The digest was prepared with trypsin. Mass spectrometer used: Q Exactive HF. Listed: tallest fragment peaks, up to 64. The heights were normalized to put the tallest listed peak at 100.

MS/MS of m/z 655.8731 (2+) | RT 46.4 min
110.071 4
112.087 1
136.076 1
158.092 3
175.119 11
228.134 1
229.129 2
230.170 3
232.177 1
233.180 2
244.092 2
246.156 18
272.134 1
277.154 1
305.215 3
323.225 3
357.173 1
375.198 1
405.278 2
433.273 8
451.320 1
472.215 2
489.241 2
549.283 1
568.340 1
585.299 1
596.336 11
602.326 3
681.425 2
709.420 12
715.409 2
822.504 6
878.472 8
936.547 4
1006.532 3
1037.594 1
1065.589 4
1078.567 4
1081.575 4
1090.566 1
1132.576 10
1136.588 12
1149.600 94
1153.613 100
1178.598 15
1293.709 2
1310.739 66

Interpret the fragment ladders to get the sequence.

The 2+ precursor at m/z 655.8731 corresponds to a neutral mass of 1309.732 Da.

Start at 19.018 (water plus a proton) and follow the y series from the C-terminus:
y1 175.119: +156.101 = R
y2 246.156: +71.037 = A
y3 375.198: +129.042 = E
y4 489.241: +114.043 = N
y5 602.326: +113.085 = L/I
y6 715.409: +113.083 = L/I
y7 878.472: +163.063 = Y
Last y ion to MH+: 432.27 = Q with the terminal +304.21

From the N-terminus, the b series, with one proton (1.007) as its origin:
b1 433.273: +432.266 = Q with the terminal +304.21
b2 596.336: +163.063 = Y
b3 709.420: +113.084 = L/I
b4 822.504: +113.084 = L/I
b5 936.547: +114.043 = N
b6 1065.589: +129.042 = E
Whole peptide (MH+, less water) minus the last b ion: 227.14 = possibly A + R, or L/I + N, or Q + V (order not shown)

Peptide matched to the spectrum: (tmtpro)-QYILNEAR, computed mass 1309.731 Da. Caveat: nothing in these steps tells L from I.

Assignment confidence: 0.99
Fragment matches: 1310.739 (parent+) | 246.156 (y2+) | 709.420 (b3+) | 596.336 (b2+) | 175.119 (y1+) | 878.472 (y7+) | 433.273 (b1+) | 822.504 (b4+) | 1065.589 (b6+) | 936.547 (b5+) | 305.215 (cleaved tag) | 602.326 (y5+) | 158.092 (y1-NH3+) | 472.215 (y4-NH3+) | 715.409 (y6+) | 229.129 (y2-NH3+) | 681.425 (a3+) | 489.241 (y4+) | 405.278 (a1+) | 136.076 (Imm-Y) | 568.340 (a2+) | 375.198 (y3+) | 112.087 (Imm-R-NH3) | 1037.594 (a6+) | 585.299 (y5-NH3+)